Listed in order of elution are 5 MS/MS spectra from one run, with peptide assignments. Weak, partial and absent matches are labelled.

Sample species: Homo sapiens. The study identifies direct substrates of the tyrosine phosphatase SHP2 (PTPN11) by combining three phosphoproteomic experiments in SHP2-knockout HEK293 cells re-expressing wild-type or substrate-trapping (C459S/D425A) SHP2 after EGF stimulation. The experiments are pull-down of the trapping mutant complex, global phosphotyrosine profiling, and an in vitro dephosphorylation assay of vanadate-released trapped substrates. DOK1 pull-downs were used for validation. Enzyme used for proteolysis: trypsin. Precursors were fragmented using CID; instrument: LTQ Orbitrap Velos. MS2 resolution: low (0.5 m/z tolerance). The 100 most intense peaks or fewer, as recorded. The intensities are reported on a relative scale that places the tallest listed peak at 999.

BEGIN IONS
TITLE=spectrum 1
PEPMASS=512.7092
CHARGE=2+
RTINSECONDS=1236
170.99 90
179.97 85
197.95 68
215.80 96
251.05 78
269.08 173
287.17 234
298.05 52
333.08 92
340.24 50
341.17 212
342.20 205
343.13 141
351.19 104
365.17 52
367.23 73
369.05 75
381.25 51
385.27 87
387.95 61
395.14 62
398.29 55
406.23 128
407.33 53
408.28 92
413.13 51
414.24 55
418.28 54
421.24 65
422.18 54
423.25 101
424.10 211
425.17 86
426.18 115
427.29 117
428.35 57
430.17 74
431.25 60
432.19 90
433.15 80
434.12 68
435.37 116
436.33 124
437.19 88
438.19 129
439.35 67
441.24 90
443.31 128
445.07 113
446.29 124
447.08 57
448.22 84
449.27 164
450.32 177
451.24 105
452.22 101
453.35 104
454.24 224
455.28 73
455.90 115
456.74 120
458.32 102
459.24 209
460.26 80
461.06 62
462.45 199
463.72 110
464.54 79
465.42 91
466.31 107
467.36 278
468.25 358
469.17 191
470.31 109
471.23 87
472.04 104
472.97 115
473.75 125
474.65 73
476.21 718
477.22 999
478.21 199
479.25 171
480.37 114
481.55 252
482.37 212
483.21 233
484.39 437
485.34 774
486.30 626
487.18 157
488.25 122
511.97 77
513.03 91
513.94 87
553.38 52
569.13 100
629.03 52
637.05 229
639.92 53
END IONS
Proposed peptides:
  (-17.03)-QVY(+79.97)DAHTK	uncertain, 55%
Matched peaks: 367.23 -> y(3)-H2O | 385.27 -> y(3) | 426.18 -> a(3) | 454.24 -> b(3) | 455.28 -> b(3) isotope | 569.13 -> b(4)

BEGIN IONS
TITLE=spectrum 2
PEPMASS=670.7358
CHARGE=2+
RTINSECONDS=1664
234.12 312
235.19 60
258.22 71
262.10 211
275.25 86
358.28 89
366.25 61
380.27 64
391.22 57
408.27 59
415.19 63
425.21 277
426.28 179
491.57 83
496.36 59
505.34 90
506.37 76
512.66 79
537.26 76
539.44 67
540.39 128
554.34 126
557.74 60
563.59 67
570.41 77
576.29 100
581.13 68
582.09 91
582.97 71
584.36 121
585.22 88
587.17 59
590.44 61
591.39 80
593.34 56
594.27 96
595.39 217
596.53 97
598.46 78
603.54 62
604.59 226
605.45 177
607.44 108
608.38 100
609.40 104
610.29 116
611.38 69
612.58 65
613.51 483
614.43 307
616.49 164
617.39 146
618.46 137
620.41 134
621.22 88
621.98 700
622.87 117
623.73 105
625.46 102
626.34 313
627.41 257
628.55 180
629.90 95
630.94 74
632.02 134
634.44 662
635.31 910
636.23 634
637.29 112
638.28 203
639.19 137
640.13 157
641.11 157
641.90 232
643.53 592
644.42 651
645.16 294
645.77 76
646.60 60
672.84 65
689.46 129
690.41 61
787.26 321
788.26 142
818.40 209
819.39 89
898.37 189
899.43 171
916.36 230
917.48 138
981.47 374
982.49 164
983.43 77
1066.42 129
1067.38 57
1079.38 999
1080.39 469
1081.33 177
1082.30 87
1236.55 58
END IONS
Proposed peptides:
  NFYES(+79.97)DDDQK	secure, 98%
Mods: phosphorylation on S5 | Bonds covered: 6 of 9 | Organism: Homo sapiens
Matched peaks: 234.12 -> a(2) | 258.22 -> y(2)-NH3 | 262.10 -> b(2) | 275.25 -> y(2) | 408.27 -> b(3)-NH3 | 425.21 -> b(3) | 505.34 -> y(4) | 537.26 -> b(4)-NH3 | 540.39 -> y(8)^2 | 554.34 -> b(4) | 620.41 -> y(5) | 621.98 -> p-H3PO4^2 | 787.26 -> y(6) | 788.26 -> y(6) isotope | 916.36 -> y(7) | 917.48 -> y(7) isotope | 981.47 -> y(8)-H3PO4 | 982.49 -> y(8)-H3PO4 isotope | 1066.42 -> b(8) | 1067.38 -> b(8) isotope | 1079.38 -> y(8) | 1080.39 -> y(8) isotope

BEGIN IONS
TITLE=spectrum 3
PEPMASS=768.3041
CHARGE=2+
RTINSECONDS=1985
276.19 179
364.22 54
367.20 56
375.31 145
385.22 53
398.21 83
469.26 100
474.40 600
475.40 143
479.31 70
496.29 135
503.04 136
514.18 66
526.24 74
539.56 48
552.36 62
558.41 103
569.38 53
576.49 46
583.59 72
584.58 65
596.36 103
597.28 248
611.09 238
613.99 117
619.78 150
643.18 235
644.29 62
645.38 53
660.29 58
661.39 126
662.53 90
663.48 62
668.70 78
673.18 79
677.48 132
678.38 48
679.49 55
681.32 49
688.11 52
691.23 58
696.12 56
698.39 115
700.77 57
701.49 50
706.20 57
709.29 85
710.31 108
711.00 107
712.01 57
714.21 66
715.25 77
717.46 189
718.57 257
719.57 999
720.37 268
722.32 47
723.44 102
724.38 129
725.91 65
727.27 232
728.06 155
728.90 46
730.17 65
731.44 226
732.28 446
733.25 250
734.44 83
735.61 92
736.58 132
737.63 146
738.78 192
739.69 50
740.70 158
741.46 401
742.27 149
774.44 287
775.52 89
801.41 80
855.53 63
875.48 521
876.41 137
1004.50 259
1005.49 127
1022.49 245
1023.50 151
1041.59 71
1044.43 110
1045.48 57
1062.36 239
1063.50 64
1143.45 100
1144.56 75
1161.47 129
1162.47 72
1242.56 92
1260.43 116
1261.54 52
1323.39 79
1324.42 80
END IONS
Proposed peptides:
  (-17.03)-QADSEM(+15.99)TGY(+79.97)VVTR	secure, 99%
Mods: cyclisation to pyroglutamate on the N-terminus, oxidation on M6 and phosphorylation on Y9 | Bonds covered: 10 of 12 | Organism: Homo sapiens
Matched peaks: 276.19 -> y(2) | 367.20 -> b(4)-H2O | 375.31 -> y(3) | 385.22 -> b(4) | 474.40 -> y(4) | 475.40 -> y(4) isotope | 496.29 -> b(5)-H2O | 514.18 -> b(5) | 576.49 -> y(9)^2 | 619.78 -> y(10)^2 | 643.18 -> b(6)-H2O | 661.39 -> b(6) | 677.48 -> y(11)^2 | 717.46 -> y(5) | 774.44 -> y(6) | 775.52 -> y(6) isotope | 801.41 -> b(8)-H2O | 875.48 -> y(7) | 876.41 -> y(7) isotope | 1004.50 -> y(8)-H2O | 1022.49 -> y(8) | 1023.50 -> y(8) isotope | 1044.43 -> b(9)-H2O | 1062.36 -> b(9) | 1063.50 -> b(9) isotope | 1143.45 -> b(10)-H2O | 1161.47 -> b(10) | 1162.47 -> b(10) isotope | 1242.56 -> b(11)-H2O | 1260.43 -> b(11) | 1261.54 -> b(11) isotope

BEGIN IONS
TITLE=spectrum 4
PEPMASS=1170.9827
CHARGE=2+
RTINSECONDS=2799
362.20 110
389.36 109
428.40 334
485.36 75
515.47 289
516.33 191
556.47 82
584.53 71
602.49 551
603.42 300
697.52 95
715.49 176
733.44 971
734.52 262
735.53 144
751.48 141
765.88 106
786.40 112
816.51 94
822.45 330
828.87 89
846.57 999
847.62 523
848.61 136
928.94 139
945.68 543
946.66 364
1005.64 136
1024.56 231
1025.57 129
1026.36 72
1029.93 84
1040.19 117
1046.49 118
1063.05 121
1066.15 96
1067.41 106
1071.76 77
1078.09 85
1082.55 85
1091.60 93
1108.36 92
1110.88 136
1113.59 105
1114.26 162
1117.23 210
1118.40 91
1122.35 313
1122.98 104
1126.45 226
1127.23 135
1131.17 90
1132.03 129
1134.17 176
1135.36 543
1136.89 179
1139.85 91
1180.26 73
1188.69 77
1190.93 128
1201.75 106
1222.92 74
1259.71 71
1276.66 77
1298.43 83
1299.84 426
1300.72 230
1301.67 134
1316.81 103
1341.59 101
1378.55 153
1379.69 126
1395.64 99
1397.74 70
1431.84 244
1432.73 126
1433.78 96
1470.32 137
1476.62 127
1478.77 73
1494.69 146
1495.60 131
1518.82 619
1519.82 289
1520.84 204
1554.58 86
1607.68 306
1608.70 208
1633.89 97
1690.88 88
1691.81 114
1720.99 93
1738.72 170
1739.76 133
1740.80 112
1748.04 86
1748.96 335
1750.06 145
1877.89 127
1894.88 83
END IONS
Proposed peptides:
  APYTC[+58.0055]GGDSDQY[+79.9663]VLMSSPVGR	probable, 85%
Organism: Homo sapiens
Matched peaks: 428.40 -> y(4) | 515.47 -> y(5) | 584.53 -> y(6)-H2O | 602.49 -> y(6) | 715.49 -> y(7)-H2O | 733.44 -> y(7) | 734.52 -> y(7) isotope | 846.57 -> y(8) | 847.62 -> y(8) isotope | 945.68 -> y(9) | 946.66 -> y(9) isotope | 1005.64 -> y(18)^2 | 1188.69 -> y(10) | 1316.81 -> y(11) | 1378.55 -> b(12)-H2O | 1379.69 -> b(12)-H2O isotope | 1431.84 -> y(12) | 1432.73 -> y(12) isotope | 1478.77 -> b(13)-NH3 | 1518.82 -> y(13) | 1519.82 -> y(13) isotope | 1633.89 -> y(14) | 1690.88 -> y(15) | 1691.81 -> y(15) isotope

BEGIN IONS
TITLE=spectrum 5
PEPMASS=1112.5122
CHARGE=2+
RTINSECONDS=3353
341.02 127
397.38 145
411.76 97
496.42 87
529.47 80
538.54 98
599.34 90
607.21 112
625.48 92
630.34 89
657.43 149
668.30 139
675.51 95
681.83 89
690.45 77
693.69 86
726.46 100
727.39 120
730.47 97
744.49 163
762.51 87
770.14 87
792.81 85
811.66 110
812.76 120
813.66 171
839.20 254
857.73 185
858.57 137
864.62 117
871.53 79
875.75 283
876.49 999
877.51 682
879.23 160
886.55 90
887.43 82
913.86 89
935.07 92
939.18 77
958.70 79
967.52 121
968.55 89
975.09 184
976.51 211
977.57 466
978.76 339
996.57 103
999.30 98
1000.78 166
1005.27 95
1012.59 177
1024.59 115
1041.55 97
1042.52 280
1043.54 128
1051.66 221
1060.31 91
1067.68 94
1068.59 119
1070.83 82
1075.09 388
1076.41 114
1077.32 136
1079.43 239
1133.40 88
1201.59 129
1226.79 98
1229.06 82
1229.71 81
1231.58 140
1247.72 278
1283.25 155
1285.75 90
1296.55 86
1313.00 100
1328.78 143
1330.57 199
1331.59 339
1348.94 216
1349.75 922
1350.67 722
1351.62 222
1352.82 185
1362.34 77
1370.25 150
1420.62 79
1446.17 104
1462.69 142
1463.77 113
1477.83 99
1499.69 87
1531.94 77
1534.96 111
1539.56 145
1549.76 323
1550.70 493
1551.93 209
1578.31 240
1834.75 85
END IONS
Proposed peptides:
  MTLDTLSIY(+79.97)ETPSM(+15.99)GLLDK	probable, 90%
Mods: phosphorylation on Y9 and oxidation on M14 | Bonds covered: 6 of 18 | Organism: Homo sapiens
Matched peaks: 657.43 -> b(6)-H2O | 675.51 -> b(6) | 744.49 -> b(7)-H2O | 762.51 -> b(7) | 857.73 -> b(8)-H2O | 875.75 -> b(8) | 876.49 -> y(8) | 877.51 -> y(8) isotope | 977.57 -> y(9) | 978.76 -> y(9) isotope | 996.57 -> y(17)^2 | 1229.71 -> b(10)-H2O | 1247.72 -> b(10) | 1349.75 -> y(11) | 1350.67 -> y(11) isotope | 1462.69 -> y(12) | 1463.77 -> y(12) isotope | 1531.94 -> y(13)-H2O | 1549.76 -> y(13)